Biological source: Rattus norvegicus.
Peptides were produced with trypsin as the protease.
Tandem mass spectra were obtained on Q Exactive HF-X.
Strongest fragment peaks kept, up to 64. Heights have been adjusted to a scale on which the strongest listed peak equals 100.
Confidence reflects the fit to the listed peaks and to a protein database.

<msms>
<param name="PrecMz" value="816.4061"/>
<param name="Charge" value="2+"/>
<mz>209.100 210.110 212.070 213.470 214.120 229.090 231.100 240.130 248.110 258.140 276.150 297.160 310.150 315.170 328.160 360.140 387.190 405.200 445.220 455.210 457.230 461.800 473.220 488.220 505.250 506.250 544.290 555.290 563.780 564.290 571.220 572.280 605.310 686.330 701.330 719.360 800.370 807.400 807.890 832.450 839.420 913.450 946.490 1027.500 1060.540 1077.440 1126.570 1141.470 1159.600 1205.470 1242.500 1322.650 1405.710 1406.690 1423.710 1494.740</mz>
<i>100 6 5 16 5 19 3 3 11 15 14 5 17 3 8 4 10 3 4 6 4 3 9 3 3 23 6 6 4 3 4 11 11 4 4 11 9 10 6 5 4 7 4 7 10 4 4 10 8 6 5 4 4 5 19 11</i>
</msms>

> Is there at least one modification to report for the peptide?
No, none.

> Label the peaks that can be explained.
276.150 [y2 +EK], 405.200 [y3 +E], 506.250 [y4 +T], 605.310 [y5 +V], 719.360 [y6 +N], 832.450 [y7 +L], 946.490 [y8 +N], 1060.540 [y9 +N], 1159.600 [y10 +V], 1322.650 [y11 +Y], 1423.710 [y12 +T], 1494.740 [y13 +A], 209.100 [b2 +HA], 310.150 [b3 +T], 473.220 [b4 +Y], 572.280 [b5 +V], 686.330 [b6 +N], 800.370 [b7 +N], 913.450 [b8 +L], 457.230 [b8²⁺], 1027.500 [b9 +N], 1126.570 [b10 +V], 563.780 [b10²⁺], 258.140 [y2-H2O], 387.190 [y3-H2O], 1405.710 [y12-H2O], 1406.690 [y12-NH3], 455.210 [b4-H2O], 505.250 [b9-H2O²⁺], 445.220 [a4], 544.290 [a5], 807.400 [p-H2O²⁺], 807.890 [p-NH3²⁺], 214.120 [internal VN], 231.100 [internal TE], 328.160 [internal VNN], 360.140 [internal TEE]

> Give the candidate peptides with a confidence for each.
HATYVNNLNVTEEK (high, 99%)

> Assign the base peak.
m/z 209.100 is labelled b2, which refers to the first 2 residues (HA), charge 1+.

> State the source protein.
Superoxide dismutase [Mn], mitochondrial (Sod2, P07895), residues 55 to 68 (shared; other genes: 1).